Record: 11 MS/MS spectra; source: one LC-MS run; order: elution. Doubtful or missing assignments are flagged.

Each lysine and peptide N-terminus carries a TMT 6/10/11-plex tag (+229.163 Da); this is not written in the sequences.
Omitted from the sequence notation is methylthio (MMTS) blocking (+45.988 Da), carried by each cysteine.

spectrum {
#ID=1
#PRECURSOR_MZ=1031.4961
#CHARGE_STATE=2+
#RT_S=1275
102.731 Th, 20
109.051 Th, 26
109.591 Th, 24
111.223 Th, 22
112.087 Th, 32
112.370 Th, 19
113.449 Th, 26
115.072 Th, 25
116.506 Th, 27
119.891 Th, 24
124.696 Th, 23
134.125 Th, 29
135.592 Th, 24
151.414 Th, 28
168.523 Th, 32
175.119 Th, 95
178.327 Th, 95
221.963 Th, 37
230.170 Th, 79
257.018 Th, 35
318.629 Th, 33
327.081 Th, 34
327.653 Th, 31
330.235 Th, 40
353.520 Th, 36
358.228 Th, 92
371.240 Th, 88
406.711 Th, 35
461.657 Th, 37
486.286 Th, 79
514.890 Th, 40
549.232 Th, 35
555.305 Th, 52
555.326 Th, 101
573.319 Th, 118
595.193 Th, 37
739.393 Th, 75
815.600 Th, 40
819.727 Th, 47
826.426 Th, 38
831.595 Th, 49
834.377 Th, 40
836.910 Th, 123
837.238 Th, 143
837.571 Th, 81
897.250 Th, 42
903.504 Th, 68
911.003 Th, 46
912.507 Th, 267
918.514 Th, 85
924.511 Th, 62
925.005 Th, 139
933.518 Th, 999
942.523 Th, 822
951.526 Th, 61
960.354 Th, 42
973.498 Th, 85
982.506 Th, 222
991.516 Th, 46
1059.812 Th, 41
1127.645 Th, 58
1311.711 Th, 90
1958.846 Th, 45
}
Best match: QQSPS[+79.9663]PIRHS[+79.9663]PSPVR
Reliability: fair
Alternatives: QQS[+79.9663]PSPIRHS[+79.9663]PSPVR (speculative); QQSPS[+79.9663]PIRHSPS[+79.9663]PVR (speculative)
Positional isomers that this scan does not fully resolve.
Protein: Titin (Ttn, A2ASS6)
Neutral mass: 2060.978 Da
Assigned peaks, taking the likeliest candidate: precursor-H3PO4^2+ (982.51), b3 (573.32), y5 (555.33), y1 (175.12), b1 (358.23), y3 (371.24), whole tag (230.17), b2 (486.29), b5-H3PO4 (739.39), y10-H3PO4 (1127.65), b3-H2O (555.31), a1 (330.24), immonium R-NH3 (112.09)

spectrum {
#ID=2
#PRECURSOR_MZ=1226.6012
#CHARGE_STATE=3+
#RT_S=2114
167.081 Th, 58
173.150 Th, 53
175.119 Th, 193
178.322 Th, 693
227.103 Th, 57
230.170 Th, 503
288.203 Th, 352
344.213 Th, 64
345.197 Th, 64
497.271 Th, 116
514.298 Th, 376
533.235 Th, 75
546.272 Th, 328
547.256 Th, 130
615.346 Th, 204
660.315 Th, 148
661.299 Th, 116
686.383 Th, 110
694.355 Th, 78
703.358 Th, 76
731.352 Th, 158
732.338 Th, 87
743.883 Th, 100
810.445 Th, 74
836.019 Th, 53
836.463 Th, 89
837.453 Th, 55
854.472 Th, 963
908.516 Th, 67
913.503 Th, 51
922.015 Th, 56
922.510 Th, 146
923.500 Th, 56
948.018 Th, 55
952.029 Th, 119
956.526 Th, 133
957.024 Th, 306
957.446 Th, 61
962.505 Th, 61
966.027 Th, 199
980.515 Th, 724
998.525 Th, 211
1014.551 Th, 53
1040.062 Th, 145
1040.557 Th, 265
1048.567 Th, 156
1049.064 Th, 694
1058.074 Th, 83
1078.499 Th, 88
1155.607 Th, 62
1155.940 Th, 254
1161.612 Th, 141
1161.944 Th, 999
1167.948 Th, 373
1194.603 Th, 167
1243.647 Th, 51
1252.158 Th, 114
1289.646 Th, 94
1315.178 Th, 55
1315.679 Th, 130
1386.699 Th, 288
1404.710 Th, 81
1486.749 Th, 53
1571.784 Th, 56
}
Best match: NSDNAPEKGNKS[+79.9663]PSPPPDGS[+79.9663]PAATPEIR
Reliability: fair
Alternatives: NSDNAPEKGNKSPS[+79.9663]PPPDGS[+79.9663]PAATPEIR (speculative)
Positional isomers that this scan does not fully resolve.
Protein: Bridging integrator 1 (Bin1, A0AAQ4VMS1)
Neutral mass: 3676.782 Da
Assigned peaks, taking the likeliest candidate: y8 (854.47), y10-H3PO4 (980.52), whole tag (230.17), y4 (514.30), y2 (288.20), b3 (546.27), y14-H3PO4 (1386.70), y5 (615.35), y1 (175.12), b16^2+ (1194.60), b5 (731.35), b14-H3PO4^2+ (1048.57), b4 (660.32), b12-H3PO4^2+ (956.53), y4-NH3 (497.27), y6 (686.38), y13-H3PO4 (1289.65), y8-H2O (836.46), y10 (1078.50), a5 (703.36), b1 (344.21), b7 (957.45), int PE (227.10), b11^2+ (922.02), y9-H3PO4 (923.50), y8-NH3 (837.45), b11-NH3^2+ (913.50)

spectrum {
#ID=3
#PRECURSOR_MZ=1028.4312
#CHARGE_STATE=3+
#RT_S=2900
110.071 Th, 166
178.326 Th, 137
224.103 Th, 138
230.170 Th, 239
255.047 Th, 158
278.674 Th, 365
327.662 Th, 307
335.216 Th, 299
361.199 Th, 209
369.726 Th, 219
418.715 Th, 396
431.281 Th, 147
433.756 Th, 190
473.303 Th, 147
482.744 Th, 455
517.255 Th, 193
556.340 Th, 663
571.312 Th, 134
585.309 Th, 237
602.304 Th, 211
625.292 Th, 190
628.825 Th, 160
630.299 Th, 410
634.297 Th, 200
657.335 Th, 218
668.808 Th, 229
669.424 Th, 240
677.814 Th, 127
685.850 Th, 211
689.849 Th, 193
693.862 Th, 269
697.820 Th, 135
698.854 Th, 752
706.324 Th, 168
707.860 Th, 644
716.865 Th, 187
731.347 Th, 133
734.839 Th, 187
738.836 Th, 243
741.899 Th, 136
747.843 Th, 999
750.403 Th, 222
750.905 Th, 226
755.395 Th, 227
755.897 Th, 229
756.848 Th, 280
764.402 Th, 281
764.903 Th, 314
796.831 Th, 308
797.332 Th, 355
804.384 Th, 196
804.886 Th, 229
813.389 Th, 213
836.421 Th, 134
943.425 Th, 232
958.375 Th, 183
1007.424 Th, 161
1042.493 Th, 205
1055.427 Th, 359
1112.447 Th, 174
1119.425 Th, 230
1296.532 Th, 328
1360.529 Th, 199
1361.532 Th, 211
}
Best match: SRT[+79.9663]LS[+79.9663]QSSESGTLPSGPPGHTM[+15.9949]EVSC
Reliability: fair
Alternatives: S[+79.9663]RTLS[+79.9663]QSSESGTLPSGPPGHTM[+15.9949]EVSC (speculative)
Positional isomers that this scan does not fully resolve.
Protein: Protein NDRG2 (Ndrg2, Q9QYG0)
Neutral mass: 3082.272 Da
Assigned peaks, taking the likeliest candidate: b3-H3PO4 (556.34), b6-H3PO4^2+ (482.74), b5-H3PO4^2+ (418.72), b3-H3PO4^2+ (278.67), y10-CH4SO (1055.43), b12-H2O^2+ isotope (797.33), y13-CH4SO (1296.53), b12-H2O^2+ (796.83), b3^2+ (327.66), b4-H3PO4^2+ (335.22), b12-H3PO4^2+ (756.85), b4-H3PO4 (669.42), whole tag (230.17), y10 (1119.43), b13-H3PO4^2+ (813.39), y13 isotope (1361.53), b9-H3PO4^2+ (634.30), y13 (1360.53), y9-CH4SO (958.38), y11-CH4SO (1112.45), b11-H3PO4^2+ (706.32), immonium H (110.07), y2 (255.05), b2 (473.30), b5-H3PO4 (836.42), b10-H3PO4^2+ (677.81)

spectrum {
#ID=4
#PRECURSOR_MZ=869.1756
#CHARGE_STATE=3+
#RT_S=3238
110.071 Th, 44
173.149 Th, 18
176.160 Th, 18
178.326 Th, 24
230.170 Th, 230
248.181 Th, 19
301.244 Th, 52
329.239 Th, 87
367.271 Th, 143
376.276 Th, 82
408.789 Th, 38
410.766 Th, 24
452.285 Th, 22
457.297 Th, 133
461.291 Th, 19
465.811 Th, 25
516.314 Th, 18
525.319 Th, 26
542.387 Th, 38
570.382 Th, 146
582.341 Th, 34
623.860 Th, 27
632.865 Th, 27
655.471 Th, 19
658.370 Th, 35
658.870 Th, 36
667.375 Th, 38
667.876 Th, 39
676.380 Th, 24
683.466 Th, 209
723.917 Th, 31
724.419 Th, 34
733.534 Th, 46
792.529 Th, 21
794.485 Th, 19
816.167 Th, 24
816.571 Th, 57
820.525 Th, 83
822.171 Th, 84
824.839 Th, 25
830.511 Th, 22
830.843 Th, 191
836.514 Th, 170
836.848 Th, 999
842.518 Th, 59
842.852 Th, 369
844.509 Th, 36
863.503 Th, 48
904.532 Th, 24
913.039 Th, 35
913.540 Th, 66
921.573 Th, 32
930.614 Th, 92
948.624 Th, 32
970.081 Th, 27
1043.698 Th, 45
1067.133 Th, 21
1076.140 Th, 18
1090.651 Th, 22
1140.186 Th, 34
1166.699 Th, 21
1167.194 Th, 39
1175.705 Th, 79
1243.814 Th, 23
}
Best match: VQLLHTQNTSLINT[+79.9663]KK
Reliability: firm
Alternatives: -
Bond coverage: 12 of 15
Neutral mass: 2604.505 Da
Assigned peaks: whole tag (230.17), b4 (683.47), precursor-H3PO4^3+ (836.51), b3 (570.38), y2^2+ (367.27), b2 (457.30), y4-H3PO4 (930.61), b1 (329.24), b5 (820.53), y1 (376.28), y12-H3PO4^2+ isotope (913.54), y3-H3PO4 (816.57), a1 (301.24), precursor-NH3^3+ (863.50), y2 (733.53), y5-H3PO4 (1043.70), immonium H (110.07), b10-H2O^2+ isotope (667.88), y3-H3PO4^2+ (408.79), b10-H2O^2+ (667.38), a3 (542.39), y11-H3PO4^2+ (844.51), y12-H3PO4^2+ (913.04), b8^2+ (582.34), b11-H2O^2+ isotope (724.42), b6 (921.57), b11-H2O^2+ (723.92), b9^2+ (632.87), b9-H2O^2+ (623.86), b7^2+ (525.32), y4-H3PO4^2+ (465.81), b5^2+ (410.77), b10^2+ (676.38), y7-H3PO4 (1243.81), b6-H2O^2+ (452.29), a5 (792.53), b6^2+ (461.29), a4 (655.47), b7-H2O^2+ (516.31)

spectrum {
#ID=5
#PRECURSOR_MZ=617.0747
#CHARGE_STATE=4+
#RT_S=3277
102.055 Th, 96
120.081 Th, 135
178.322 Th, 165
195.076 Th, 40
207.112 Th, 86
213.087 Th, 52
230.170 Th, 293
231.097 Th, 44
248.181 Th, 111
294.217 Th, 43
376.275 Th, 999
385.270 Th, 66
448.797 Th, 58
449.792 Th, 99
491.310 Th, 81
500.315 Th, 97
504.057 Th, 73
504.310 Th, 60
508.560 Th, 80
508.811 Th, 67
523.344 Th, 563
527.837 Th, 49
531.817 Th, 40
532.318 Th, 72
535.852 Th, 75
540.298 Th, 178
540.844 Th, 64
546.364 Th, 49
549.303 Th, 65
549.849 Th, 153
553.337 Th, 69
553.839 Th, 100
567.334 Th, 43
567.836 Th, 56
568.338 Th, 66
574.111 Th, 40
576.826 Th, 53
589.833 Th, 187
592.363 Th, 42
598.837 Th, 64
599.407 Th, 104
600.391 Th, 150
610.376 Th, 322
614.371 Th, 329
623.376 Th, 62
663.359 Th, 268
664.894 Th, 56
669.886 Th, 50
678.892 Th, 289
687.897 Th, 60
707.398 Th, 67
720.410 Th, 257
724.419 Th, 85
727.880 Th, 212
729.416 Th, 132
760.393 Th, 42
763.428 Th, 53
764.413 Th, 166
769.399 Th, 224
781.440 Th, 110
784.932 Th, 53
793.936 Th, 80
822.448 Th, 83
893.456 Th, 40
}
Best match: KLS[+79.9663]ETVEETEGNSFK
Reliability: firm
Alternatives: -
Bond coverage: 10 of 14
Protein: Titin (Ttn, A2ASS6)
Neutral mass: 2464.270 Da
Assigned peaks: y1 (376.28), y2 (523.34), b7-H3PO4^2+ (614.37), y3 (610.38), whole tag (230.17), b8-H3PO4^2+ (678.89), b7^2+ (663.36), b9-H2O^2+ (769.40), b8^2+ (727.88), b6-H2O^2+ (589.83), b5-H2O^2+ (540.30), y5-NH3 (764.41), b6-H3PO4^2+ (549.85), immonium F (120.08), b9-H3PO4^2+ (729.42), y5 (781.44), b4-H3PO4^2+ (449.79), b5-H3PO4^2+ (500.32), immonium E (102.06), y4 (724.42), b11-H3PO4^2+ (822.45), b10-H3PO4^2+ (793.94), y4-NH3 (707.40), b3-H3PO4^2+ (385.27), b5^2+ (549.30), b6^2+ (598.84), y5-H2O (763.43), int ET-H2O (213.09), int ET (231.10), b1^2+ (294.22), y3-H2O (592.36), y6-NH3 (893.46)

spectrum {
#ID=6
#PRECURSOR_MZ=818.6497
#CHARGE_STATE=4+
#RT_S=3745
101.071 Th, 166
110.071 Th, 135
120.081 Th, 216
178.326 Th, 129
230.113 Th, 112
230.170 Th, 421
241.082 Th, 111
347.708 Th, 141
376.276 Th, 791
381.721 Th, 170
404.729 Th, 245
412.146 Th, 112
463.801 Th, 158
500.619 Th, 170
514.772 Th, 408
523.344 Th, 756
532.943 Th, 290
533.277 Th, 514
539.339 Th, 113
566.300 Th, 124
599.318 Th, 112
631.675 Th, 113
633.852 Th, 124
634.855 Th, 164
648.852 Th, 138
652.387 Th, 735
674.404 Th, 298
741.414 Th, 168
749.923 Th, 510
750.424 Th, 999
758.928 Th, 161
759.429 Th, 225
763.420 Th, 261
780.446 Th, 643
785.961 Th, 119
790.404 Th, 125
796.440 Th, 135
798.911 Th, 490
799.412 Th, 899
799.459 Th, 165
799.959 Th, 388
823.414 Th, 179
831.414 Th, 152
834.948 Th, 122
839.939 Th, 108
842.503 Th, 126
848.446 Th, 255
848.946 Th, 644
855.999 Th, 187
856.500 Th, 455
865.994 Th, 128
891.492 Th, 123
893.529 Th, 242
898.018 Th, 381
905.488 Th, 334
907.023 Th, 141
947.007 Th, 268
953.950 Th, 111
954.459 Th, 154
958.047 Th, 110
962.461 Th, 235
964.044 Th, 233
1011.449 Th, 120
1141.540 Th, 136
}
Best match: RRAGAEGSS[+79.9663]NVFSMFDQTQIQEFK
Reliability: tentative
Alternatives: RRAGAEGS[+79.9663]SNVFSMFDQTQIQEFK (speculative)
Positional isomers that this scan does not fully resolve.
Protein: Myosin regulatory light chain 11 (Myl11, P97457)
Neutral mass: 3270.570 Da
Assigned peaks, taking the likeliest candidate: y1 (376.28), y2 (523.34), y3 (652.39), y4 (780.45), whole tag (230.17), y4-NH3 (763.42), y5 (893.53), immonium F (120.08), y4-H2O^2+ (381.72), immonium Q (101.07), b15^2+ isotope (954.46), b11-H3PO4^2+ (648.85), b10-H3PO4^2+ (599.32), b15^2+ (953.95)

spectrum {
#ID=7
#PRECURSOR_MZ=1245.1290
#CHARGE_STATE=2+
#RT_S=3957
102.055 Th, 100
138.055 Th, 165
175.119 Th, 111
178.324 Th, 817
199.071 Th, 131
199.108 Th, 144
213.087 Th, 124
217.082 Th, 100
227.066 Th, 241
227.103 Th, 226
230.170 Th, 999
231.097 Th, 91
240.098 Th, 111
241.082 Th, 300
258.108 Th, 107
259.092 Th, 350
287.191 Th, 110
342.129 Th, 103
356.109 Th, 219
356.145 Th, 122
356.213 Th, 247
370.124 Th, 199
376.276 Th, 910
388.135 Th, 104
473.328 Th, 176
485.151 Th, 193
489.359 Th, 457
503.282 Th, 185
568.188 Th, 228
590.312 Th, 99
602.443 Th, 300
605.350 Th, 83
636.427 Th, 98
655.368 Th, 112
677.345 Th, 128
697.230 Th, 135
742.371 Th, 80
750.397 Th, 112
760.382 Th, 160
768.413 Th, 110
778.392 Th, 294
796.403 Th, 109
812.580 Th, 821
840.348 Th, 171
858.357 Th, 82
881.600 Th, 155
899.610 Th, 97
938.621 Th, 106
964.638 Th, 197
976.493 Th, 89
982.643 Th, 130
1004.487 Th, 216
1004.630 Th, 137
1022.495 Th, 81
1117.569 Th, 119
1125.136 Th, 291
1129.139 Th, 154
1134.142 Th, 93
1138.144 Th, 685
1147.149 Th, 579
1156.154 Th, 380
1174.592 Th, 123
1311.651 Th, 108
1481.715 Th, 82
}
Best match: GS[+79.9663]FSSTPELGHTS[+79.9663]PLLLK
Reliability: fair
Alternatives: GS[+79.9663]FSSTPELGHT[+79.9663]SPLLLK (speculative)
Positional isomers that this scan does not fully resolve.
Protein: Cardiomyopathy-associated protein 5 (Cmya5, E9QLJ0)
Neutral mass: 2488.243 Da
Assigned peaks, taking the likeliest candidate: whole tag (230.17), y1 (376.28), y5 (812.58), y2 (489.36), y3 (602.44), b6-H3PO4 (778.39), b2-H3PO4 (356.21), b8-H3PO4 (1004.49), b3-H3PO4 (503.28), y6-H3PO4 (881.60), y7-H3PO4 (982.64), b5-H3PO4 (677.35), b10-H3PO4 (1174.59), b9-H3PO4 (1117.57), b1 (287.19), b11-H3PO4 (1311.65), immonium E (102.06), b4-H3PO4 (590.31), b6-H2O (858.36)

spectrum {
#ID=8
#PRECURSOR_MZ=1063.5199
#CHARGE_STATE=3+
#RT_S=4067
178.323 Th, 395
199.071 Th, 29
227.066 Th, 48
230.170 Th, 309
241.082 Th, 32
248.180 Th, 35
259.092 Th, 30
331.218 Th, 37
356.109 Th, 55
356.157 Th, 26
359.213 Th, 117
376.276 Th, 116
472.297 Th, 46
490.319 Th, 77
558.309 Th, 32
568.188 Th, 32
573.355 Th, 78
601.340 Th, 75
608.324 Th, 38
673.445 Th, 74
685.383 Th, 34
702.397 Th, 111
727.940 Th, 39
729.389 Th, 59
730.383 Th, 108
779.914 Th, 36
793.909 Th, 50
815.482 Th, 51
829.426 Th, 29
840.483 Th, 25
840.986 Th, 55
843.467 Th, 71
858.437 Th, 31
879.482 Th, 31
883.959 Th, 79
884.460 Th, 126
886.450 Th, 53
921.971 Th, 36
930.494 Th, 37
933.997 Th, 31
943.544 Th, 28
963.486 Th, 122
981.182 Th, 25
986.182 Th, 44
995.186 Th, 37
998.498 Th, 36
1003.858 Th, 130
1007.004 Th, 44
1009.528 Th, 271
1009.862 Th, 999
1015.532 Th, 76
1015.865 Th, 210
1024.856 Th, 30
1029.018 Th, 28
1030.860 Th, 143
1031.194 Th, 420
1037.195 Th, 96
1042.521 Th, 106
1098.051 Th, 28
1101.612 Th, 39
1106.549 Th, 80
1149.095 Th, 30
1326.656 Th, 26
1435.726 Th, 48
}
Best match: ELEEISERLEEAGGAT[+79.9663]SAQIEM[+15.9949]NK
Reliability: fair
Alternatives: ELEEISERLEEAGGATS[+79.9663]AQIEM[+15.9949]NK (speculative)
Positional isomers that this scan does not fully resolve.
Neutral mass: 3187.538 Da
Assigned peaks, taking the likeliest candidate: precursor-H3PO4^3+ isotope (1031.19), whole tag (230.17), precursor-H3PO4^3+ (1030.86), b16-H3PO4^2+ (963.49), b1 (359.21), y1 (376.28), y4-CH4SO (702.40), b4 (730.38), b18-H3PO4^2+ (1042.52), b19-H3PO4^2+ (1106.55), y3-CH4SO (573.36), y2 (490.32), b3 (601.34), b5 (843.47), b10^2+ (729.39), b14^2+ (886.45), y5-CH4SO (815.48), b11^2+ (793.91), b2 (472.30), b17-H3PO4^2+ (1007.00), y8-CH4SO (1101.61), b8^2+ (608.32), a1 (331.22), b6 (930.49), b15^2+ (921.97), y5 (879.48), b12^2+ (829.43), y6-CH4SO (943.54)

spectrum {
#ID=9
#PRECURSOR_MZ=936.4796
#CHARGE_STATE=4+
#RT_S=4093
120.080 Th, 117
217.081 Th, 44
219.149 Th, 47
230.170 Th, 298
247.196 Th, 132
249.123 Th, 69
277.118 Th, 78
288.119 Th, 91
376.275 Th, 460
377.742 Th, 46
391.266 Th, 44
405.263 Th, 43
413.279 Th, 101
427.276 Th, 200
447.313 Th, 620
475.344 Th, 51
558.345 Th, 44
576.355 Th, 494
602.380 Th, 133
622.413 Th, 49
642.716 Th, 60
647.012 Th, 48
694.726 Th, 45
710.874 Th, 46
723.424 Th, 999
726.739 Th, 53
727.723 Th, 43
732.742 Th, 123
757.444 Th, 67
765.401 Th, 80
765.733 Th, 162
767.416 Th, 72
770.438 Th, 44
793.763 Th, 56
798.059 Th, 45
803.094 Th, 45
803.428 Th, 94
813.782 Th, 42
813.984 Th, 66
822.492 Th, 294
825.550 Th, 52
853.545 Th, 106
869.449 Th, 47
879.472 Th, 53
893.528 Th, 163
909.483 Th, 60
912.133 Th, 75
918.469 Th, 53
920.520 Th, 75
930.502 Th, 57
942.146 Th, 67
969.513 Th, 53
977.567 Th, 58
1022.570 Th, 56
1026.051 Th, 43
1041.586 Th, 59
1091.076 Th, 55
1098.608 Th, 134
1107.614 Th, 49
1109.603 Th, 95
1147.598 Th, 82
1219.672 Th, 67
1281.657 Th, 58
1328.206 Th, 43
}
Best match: ARVPTVPPRPGS[+79.9663]SLS[+79.9663]GSIENLESEAVFEAK
Reliability: speculative
Alternatives: ARVPTVPPRPGSS[+79.9663]LS[+79.9663]GSIENLESEAVFEAK (speculative); ARVPTVPPRPGS[+79.9663]SLSGS[+79.9663]IENLESEAVFEAK (speculative); ARVPTVPPRPGSS[+79.9663]LSGS[+79.9663]IENLESEAVFEAK (speculative)
Positional isomers that this scan does not fully resolve.
Protein: Striated muscle-specific serine/threonine-protein kinase (Speg, Q62407)
Neutral mass: 3741.889 Da
Assigned peaks, taking the likeliest candidate: y4 (723.42), y2 (447.31), y3 (576.36), y1 (376.28), whole tag (230.17), y5 (822.49), b6^2+ (427.28), y6 (893.53), b9^2+ (602.38), immonium F (120.08), b6 (853.55), y8 (1109.60), int SEA (288.12), b20-H3PO4^2+ (1147.60), int FE (277.12), int FE-CO (249.12), b13-H3PO4^2+ (757.44), b14-H3PO4^2+ (813.98), y7 (1022.57), b17-H3PO4^2+ (969.51), a6 (825.55), b5^2+ (377.74), b20^3+ (798.06), y3-H2O (558.35), int ES (217.08), b18-H3PO4^2+ (1026.05)

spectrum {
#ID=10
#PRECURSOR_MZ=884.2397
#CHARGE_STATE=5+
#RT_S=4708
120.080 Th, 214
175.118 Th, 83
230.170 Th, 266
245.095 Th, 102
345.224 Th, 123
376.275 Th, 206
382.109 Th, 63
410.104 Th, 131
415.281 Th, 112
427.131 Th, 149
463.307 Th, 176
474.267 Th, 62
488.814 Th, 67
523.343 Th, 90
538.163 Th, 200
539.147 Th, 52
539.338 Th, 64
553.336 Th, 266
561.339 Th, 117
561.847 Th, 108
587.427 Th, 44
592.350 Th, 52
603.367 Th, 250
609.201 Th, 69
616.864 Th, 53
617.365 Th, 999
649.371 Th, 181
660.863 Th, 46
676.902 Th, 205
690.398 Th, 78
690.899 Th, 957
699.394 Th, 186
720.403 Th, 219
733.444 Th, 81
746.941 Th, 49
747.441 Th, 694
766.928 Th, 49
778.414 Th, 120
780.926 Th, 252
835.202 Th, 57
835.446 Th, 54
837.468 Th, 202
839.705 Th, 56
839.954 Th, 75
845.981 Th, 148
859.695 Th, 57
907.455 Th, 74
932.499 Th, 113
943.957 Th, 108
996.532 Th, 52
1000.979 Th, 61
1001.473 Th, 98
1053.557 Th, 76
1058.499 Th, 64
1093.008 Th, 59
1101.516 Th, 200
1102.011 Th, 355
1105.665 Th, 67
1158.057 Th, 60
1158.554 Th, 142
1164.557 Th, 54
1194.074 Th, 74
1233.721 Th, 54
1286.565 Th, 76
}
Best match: KIEFEQFLPM[+15.9949]MQAISNNKDQGGY[+79.9663]EDFVEGLR
Reliability: fair
Alternatives: -
Neutral mass: 4416.162 Da
Assigned peaks: b6^2+ (617.37), b7^2+ (690.90), b8^2+ (747.44), whole tag (230.17), b5^2+ (553.34), y6 (720.40), immonium F (120.08), y3 (345.22), b3^2+ (415.28), int PM[+15.9949] (245.10), y1 (175.12), b5 (1105.67), b4^2+ (488.81), y4 (474.27), b6 (1233.72), b1 (587.43)

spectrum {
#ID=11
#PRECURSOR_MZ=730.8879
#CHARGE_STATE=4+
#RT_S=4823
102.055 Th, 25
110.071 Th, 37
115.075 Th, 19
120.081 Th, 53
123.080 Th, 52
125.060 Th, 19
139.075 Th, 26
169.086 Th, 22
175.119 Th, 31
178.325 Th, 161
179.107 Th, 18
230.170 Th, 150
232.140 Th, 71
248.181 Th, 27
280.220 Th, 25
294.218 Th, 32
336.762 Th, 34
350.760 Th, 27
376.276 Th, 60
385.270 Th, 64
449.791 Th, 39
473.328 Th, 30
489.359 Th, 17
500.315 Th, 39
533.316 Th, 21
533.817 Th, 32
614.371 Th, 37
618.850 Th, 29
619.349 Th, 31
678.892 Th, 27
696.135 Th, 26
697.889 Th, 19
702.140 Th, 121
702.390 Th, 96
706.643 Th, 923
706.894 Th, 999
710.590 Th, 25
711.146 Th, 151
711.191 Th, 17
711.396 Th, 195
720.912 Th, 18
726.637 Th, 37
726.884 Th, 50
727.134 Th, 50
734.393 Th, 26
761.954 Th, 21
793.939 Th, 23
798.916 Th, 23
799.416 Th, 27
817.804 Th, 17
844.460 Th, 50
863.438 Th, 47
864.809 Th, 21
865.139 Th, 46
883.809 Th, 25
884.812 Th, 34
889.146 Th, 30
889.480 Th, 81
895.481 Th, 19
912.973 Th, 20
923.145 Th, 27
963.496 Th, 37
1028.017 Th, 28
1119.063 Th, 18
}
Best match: KLS[+79.9663]ETVEETEGNSFKLEGR
Reliability: good
Alternatives: -
Bond coverage: 6 of 18
Protein: Titin (Ttn, A2ASS6)
Neutral mass: 2919.522 Da
Assigned peaks: whole tag (230.17), y2 (232.14), b3-H3PO4^2+ (385.27), immonium F (120.08), precursor-NH3^4+ isotope (726.88), precursor-NH3^4+ 2nd isotope (727.13), b5-H3PO4^2+ (500.32), b4-H3PO4^2+ (449.79), precursor-NH3^4+ (726.64), b7-H3PO4^2+ (614.37), b1^2+ (294.22), y1 (175.12), y9^2+ isotope (619.35), y9^2+ (618.85), b8-H3PO4^2+ (678.89), b2^2+ (350.76), immonium E (102.06), b10-H3PO4^2+ (793.94), y7^2+ (533.32)

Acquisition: The biological source of the sample is Mus musculus. Experimental condition: strain: C57BL/6J; material: quadriceps muscle; extract: TiO2 phosphopeptide enrichment (acetyl-lysine flow-through); sex: male; mixed groups: young, aged, aged + Corylin, pooled reference. The protease here was trypsin. Run on Orbitrap Fusion Lumos.